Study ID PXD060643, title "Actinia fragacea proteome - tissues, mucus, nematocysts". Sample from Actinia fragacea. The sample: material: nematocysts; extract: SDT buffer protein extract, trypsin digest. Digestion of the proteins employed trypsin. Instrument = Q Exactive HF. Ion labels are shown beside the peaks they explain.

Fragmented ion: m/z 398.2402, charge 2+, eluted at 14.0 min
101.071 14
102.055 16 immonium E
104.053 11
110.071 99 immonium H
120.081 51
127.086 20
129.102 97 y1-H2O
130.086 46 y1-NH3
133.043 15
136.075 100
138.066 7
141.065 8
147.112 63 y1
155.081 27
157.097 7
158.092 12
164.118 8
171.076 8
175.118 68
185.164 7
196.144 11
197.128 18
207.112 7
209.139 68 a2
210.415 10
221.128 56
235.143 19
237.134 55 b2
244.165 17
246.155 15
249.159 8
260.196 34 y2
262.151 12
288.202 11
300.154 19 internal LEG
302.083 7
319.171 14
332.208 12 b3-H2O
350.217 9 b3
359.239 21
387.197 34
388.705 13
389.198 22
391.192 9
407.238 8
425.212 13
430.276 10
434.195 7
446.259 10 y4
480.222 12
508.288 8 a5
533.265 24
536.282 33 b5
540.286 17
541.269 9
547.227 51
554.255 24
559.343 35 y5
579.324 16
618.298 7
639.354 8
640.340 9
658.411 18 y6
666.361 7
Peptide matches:
#1 HVLEGLK - 99%
Molecular formula: C36H62N10O10; Theoretical neutral mass: 794.4650 Da; Precursor mass error: +1.0 ppm; Bond coverage: 5 of 6; Neutral mass: 794.466 Da